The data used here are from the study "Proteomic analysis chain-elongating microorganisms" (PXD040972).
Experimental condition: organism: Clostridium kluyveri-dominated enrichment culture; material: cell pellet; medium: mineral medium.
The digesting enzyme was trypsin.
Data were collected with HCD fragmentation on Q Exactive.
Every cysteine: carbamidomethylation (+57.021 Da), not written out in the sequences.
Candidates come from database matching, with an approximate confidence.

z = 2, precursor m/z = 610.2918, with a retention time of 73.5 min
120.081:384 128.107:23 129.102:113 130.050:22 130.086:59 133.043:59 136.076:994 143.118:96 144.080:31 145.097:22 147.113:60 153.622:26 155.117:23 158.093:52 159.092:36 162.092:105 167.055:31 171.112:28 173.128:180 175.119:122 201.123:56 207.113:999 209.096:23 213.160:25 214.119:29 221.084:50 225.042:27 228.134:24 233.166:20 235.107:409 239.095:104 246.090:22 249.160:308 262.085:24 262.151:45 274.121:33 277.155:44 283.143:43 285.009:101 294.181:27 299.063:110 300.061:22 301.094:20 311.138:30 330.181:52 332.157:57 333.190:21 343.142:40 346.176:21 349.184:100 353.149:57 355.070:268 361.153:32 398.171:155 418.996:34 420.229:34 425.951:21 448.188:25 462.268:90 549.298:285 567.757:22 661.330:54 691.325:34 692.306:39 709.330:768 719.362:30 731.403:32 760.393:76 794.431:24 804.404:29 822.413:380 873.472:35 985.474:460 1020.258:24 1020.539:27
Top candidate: SFYICSLSSR 99%
Modified residues: only the fixed ones
Formula: C53H82N14O17S
Monoisotopic mass: 1218.5703 Da
Precursor mass error: -1.0 ppm
Backbone bonds with an ion: 8 of 9
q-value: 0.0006
Observed mass: 1218.569 Da
Order taken from the database: S1-F2
Annotation:
120.081 → imm. F
133.043 → imm. C(cam)
136.076 → imm. Y
158.093 → y(1)-NH3
173.128 → int. SL-CO
175.119 → y(1)
201.123 → int. SL
207.113 → a(2)
235.107 → b(2)
249.160 → int. YI-CO
262.151 → y(2)
274.121 → int. IC
277.155 → int. YI
283.143 → int. FY-CO
311.138 → int. FY
332.157 → y(3)-NH3
343.142 → int. ICS-H2O
349.184 → y(3)
361.153 → int. ICS
398.171 → b(3)
448.188 → int. CSLS
462.268 → y(4)
549.298 → y(5)
691.325 → y(6)-H2O
692.306 → y(6)-NH3
709.330 → y(6)
804.404 → y(7)-H2O
822.413 → y(7)
985.474 → y(8)